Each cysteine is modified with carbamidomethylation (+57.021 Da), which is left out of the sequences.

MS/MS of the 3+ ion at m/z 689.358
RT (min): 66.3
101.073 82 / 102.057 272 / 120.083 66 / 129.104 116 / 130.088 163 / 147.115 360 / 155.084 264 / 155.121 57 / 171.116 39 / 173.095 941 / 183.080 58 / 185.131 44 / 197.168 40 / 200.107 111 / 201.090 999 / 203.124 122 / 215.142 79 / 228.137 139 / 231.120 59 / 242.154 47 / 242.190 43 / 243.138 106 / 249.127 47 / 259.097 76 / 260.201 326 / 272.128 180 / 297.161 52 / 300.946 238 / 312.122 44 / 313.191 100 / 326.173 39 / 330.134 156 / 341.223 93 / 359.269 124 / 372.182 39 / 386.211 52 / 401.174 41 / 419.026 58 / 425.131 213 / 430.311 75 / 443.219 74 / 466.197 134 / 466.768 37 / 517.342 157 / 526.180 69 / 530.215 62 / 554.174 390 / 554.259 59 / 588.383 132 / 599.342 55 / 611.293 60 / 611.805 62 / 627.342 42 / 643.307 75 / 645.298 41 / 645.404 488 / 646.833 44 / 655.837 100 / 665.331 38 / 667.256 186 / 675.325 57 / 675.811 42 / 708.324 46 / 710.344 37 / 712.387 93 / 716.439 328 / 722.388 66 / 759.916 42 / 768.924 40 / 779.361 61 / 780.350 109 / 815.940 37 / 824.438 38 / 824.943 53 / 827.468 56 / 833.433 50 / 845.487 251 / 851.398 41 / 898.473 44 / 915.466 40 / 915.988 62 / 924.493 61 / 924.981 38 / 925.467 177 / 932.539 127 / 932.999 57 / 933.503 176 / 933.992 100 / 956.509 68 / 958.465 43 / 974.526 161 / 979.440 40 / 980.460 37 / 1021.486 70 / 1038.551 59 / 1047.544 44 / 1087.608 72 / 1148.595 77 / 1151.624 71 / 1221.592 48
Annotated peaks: 101.073 [imm(Q)] | 102.057 [imm(E)] | 129.104 [y1-H2O] | 130.088 [y1-NH3] | 147.115 [y1] | 171.116 [internal-AV] | 173.095 [a2] | 183.080 [b2-H2O] | 185.131 [internal-LA] | 200.107 [internal-AQ] | 201.090 [b2] | 215.142 [internal-LE-CO] | 242.154 [internal-QL] | 242.190 [y2-H2O] | 243.138 [internal-LE] | 259.097 [internal-EE] | 260.201 [y2] | 272.128 [b3] | 312.122 [internal-EAE-H2O] | 313.191 [internal-LAQ] | 330.134 [internal-EAE] | 359.269 [y3] | 372.182 [internal-LEE] | 401.174 [b4] | 430.311 [y4] | 443.219 [internal-LEEA] | 517.342 [y5] | 526.180 [a5] | 554.174 [b5] | 588.383 [y6] | 599.342 [y12-H2O²⁺] | 645.404 [y7] | 667.256 [b6] | 716.439 [y8] | 780.350 [b7] | 824.438 [y16-H2O²⁺] | 824.943 [y16-NH3²⁺] | 827.468 [y9-H2O] | 833.433 [y16²⁺] | 845.487 [y9] | 851.398 [b8] | 924.493 [y18-H2O²⁺] | 924.981 [y18-NH3²⁺] | 933.503 [y18²⁺] | 956.509 [y10-H2O] | 974.526 [y10] | 979.440 [b9] | 1087.608 [y11] | 1221.592 [b11]
Possible peptides:
1. AEAEEILAQLEEAGASAVIK, carrying an aluminium ion in place of three protons (+23.958 Da) at an undetermined site (confidence 0.90)
Source protein: Large ribosomal subunit protein bL12 (rplL, A0A1D2L462); Position in protein: 101-120

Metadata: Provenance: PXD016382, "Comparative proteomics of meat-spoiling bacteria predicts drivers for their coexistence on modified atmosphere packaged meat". Sample details: material: bacterial cells; medium: meat simulation medium; time: exponential growth phase. The proteins were cleaved with trypsin. For these measurements the instrument was Q Exactive HF-X and fragmentation was done by HCD.